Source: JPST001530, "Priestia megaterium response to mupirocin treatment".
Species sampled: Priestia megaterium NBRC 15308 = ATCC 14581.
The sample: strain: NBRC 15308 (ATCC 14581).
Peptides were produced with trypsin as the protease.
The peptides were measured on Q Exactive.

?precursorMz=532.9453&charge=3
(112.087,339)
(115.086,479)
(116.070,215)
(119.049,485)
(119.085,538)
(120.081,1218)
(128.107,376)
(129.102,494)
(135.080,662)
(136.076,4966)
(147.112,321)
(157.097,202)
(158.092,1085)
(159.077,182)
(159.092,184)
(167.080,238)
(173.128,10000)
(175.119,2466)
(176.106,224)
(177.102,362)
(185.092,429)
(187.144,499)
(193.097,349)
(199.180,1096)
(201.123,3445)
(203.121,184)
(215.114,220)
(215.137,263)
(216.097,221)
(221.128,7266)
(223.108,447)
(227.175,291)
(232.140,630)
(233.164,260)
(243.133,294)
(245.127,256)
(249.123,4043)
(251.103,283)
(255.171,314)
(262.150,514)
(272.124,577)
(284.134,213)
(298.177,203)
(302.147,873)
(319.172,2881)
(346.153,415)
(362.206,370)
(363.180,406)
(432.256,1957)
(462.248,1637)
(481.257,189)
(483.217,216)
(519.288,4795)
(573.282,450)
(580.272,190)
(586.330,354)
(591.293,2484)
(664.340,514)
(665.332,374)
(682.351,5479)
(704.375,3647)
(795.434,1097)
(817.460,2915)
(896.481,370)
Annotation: 175.12 y1 +R, 262.15 y2 +S, 319.17 y3 +G, 432.26 y4 +I, 519.29 y5 +S, 682.35 y6 +Y, 795.43 y7 +L, 896.48 y8 +T, 201.12 b2 +SL, 158.09 y1-NH3, 245.13 y2-NH3, 302.15 y3-NH3, 664.34 y6-H2O, 173.13 a2, 129.10 internal VG-CO, 157.10 internal VG, 159.08 internal GT, 187.14 internal TL-CO, 215.14 internal TL, 223.11 internal YS-CO, 251.10 internal YS, 272.12 internal VGD, 112.09 imm(R-NH3), 136.08 imm(Y)
Leading candidate: SLVGDAGTTLYSIGSR
Estimated confidence: 0.99
Modified residues: none; Formula: C68H113N19O25; Calculated monoisotopic mass: 1595.8155 Da; Explained intensity: 56%; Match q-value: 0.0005; Neutral mass: 1595.814 Da; Order taken from the database: S1-L2, V3-T8
Looks chimeric with: TFIIEVMGR/2 at m/z 533.29, with 232.14 y2, 249.12 b2, 362.21 b3, 363.18 y3, 462.25 y4, 591.29 y5, 704.38 y6, 817.46 y7